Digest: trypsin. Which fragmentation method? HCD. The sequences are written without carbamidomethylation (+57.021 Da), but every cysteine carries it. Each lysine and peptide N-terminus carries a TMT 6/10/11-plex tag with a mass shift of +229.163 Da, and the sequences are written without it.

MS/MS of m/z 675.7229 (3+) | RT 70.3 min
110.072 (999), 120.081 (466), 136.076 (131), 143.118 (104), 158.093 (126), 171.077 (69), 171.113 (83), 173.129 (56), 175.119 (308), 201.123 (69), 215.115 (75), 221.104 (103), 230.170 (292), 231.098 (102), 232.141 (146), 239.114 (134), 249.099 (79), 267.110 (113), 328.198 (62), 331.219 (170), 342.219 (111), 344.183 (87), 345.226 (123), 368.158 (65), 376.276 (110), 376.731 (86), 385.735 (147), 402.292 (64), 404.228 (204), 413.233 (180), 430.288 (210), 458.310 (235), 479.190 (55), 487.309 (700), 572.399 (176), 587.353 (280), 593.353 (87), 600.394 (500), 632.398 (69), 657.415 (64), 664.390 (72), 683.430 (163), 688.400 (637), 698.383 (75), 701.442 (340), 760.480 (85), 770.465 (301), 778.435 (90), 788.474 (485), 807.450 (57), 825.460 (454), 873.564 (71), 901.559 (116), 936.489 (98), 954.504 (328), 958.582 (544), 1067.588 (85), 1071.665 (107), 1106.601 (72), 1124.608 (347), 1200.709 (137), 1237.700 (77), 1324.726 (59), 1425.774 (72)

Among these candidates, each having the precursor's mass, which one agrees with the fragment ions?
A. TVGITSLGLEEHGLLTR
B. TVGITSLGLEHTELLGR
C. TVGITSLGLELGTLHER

It is B, TVGITSLGLEHTELLGR.

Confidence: firm, 99%
Assigned peaks: 110.072: imm. H; 143.118: int(GI-CO); 158.093: y(1)-NH3; 171.113: int(GI); 173.129: int(SL-CO); 175.119: y(1); 201.123: int(SL); 215.115: y(2)-NH3; 221.104: int(HT-H2O); 230.170: cleaved tag; 231.098: int(TE); 232.141: y(2); 239.114: int(HT); 249.099: int(EH-H2O); 267.110: int(EH); 328.198: y(3)-NH3; 331.219: b(1); 344.183: int(TEL); 345.226: y(3); 368.158: int(EHT); 402.292: a(2); 404.228: y(7)-H2O^2; 413.233: y(7)^2; 430.288: b(2); 458.310: y(4); 487.309: b(3); 572.399: a(4); 587.353: y(5); 600.394: b(4); 683.430: b(5)-H2O; 688.400: y(6); 701.442: b(5); 760.480: a(6); 770.465: b(6)-H2O; 788.474: b(6); 807.450: y(7)-H2O; 825.460: y(7); 873.564: a(7); 901.559: b(7); 936.489: y(8)-H2O; 954.504: y(8); 958.582: b(8); 1067.588: y(9); 1071.665: b(9); 1106.601: y(10)-H2O; 1124.608: y(10); 1200.709: b(10); 1237.700: y(11); 1324.726: y(12); 1425.774: y(13)